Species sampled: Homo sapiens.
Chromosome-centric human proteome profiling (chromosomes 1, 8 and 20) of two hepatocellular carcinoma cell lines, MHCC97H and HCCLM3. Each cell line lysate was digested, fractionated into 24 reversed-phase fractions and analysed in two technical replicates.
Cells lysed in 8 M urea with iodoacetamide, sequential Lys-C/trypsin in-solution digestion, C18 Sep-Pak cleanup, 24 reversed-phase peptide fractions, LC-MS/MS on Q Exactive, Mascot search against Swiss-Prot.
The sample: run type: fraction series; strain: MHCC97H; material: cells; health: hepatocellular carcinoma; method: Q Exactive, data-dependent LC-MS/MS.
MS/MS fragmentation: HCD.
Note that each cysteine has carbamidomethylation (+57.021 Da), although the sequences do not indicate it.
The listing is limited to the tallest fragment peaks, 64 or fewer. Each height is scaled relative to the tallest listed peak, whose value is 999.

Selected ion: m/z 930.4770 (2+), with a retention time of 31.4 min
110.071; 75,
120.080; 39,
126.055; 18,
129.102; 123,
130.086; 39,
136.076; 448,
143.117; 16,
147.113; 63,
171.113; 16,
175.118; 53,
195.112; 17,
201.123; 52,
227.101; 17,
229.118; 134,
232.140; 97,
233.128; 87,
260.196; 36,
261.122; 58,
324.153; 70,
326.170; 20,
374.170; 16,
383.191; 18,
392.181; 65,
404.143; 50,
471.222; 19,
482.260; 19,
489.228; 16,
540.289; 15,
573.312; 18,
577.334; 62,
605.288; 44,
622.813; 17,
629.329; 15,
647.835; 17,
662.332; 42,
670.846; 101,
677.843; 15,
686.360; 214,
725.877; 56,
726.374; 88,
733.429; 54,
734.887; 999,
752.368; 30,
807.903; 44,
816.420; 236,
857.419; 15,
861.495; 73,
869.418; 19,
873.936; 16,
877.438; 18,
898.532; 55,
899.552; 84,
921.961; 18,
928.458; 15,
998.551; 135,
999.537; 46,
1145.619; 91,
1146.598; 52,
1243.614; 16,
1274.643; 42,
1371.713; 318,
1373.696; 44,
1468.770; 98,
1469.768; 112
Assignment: IDYPPEFHQRPGYLK
Posterior probability: 99%
Mods: none
Chemical formula: C88H126N22O23
Monoisotopic mass: 1858.9366 Da
Precursor mass error: +1.5 ppm
Protein: YTH domain-containing protein 1 (YTHDC1, Q96MU7)
Protein positions: 551-565
Explained peaks:
110.071 H immonium
120.080 F immonium
129.102 y1-H2O
130.086 y1-NH3
136.076 Y immonium
147.113 y1
195.112 PP internal
201.123 a2
227.101 PE internal
229.118 b2
233.128 YP-CO internal
260.196 y2
261.122 YP internal
324.153 PPE internal
374.170 b3-H2O
392.181 b3
471.222 b4-H2O
489.228 b4
573.312 y9^2
577.334 y5
677.843 y11-NH3^2
686.360 y11^2
725.877 y12-H2O^2
726.374 y12-NH3^2
733.429 y6
734.887 y12^2
807.903 y13-NH3^2
816.420 y13^2
857.419 b14^2
861.495 y7
873.936 y14^2
921.961 p-NH3^2
998.551 y8
1145.619 y9
1371.713 y11
1468.770 y12
1469.768 y12+i